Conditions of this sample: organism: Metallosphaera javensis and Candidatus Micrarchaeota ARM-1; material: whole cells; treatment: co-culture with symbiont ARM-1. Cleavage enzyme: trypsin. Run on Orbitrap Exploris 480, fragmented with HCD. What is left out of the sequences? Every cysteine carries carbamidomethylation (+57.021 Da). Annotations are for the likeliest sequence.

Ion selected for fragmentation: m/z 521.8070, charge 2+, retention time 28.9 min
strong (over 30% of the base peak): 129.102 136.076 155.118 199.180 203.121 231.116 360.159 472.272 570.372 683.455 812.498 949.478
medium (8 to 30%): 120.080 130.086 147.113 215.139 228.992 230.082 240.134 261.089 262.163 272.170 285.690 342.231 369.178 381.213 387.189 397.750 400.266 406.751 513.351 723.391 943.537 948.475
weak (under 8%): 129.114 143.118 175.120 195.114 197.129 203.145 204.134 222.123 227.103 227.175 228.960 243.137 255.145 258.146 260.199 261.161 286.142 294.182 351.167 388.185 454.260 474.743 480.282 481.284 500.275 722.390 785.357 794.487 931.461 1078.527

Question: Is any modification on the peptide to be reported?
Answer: No.

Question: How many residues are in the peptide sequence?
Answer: Its length is 9 residues.

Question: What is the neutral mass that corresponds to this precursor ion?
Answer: 1041.599 Da, the result of (m/z minus 1.00728) times 2.

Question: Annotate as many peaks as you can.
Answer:
812.50	y(7)
570.37	y(5)
203.12	a(2)
683.46	y(6)
231.12	b(2)
472.27	y(8)(2+)
360.16	b(3)
943.54	y(8)
342.23	y(6)(2+)
261.09	internal ME
397.75	y(7)-H2O(2+)
406.75	y(7)(2+)
272.17	y(2)
400.27	y(3)
513.35	y(4)
285.69	y(5)(2+)
794.49	y(7)-H2O
175.12	y(1)
255.15	y(2)-NH3
129.11	Imm-R

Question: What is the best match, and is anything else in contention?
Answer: VMEIGLKPR, 0.99